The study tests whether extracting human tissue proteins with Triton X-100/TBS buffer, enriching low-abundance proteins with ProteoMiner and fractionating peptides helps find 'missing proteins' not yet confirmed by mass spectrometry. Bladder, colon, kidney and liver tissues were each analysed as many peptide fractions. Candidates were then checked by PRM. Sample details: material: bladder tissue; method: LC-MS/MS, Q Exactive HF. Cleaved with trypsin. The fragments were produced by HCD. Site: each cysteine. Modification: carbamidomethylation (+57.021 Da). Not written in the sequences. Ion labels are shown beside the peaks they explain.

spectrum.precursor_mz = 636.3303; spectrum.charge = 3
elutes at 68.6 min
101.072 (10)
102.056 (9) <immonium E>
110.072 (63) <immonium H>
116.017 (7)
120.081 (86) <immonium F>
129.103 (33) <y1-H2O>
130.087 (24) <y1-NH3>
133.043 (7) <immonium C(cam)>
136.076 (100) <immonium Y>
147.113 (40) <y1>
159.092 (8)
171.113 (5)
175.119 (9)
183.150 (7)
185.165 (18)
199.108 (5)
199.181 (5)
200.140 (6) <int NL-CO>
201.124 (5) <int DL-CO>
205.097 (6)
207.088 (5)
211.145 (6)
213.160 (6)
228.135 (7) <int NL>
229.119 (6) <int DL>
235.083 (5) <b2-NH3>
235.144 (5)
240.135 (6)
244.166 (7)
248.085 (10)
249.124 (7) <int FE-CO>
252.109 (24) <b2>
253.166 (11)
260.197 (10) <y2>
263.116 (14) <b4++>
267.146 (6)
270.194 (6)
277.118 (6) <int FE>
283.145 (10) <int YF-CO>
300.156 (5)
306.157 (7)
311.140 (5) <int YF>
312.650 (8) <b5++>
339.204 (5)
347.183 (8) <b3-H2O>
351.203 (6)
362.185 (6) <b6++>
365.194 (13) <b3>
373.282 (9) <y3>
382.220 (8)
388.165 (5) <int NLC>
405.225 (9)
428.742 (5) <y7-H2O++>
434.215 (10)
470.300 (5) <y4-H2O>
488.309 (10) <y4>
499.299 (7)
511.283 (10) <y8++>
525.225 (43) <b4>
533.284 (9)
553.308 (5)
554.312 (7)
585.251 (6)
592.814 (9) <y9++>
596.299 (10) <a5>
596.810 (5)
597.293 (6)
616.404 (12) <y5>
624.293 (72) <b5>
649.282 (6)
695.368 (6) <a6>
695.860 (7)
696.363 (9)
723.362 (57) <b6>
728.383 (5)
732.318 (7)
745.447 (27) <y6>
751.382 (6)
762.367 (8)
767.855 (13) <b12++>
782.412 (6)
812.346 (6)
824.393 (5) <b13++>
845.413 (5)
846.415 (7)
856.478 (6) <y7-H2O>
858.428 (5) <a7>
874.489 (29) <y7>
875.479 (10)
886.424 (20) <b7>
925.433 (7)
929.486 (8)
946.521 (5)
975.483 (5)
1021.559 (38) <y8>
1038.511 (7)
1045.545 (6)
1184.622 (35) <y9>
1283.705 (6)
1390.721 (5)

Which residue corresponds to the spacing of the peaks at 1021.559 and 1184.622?
The residue matching the gap of 163.063 is tyrosine (Y), residue mass 163.063.

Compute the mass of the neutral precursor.
1905.969 Da [(m/z − 1.00728) × 3].

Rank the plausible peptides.
HNLCVVYFEEKDLLK - near certain, 99%

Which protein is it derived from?
Protein O-mannosyl-transferase TMTC3 (TMTC3, Q6ZXV5), residues 776 to 790.

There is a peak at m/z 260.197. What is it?
The ion y2 accounts for m/z 260.197: the last 2 residues (LK), charge 1+.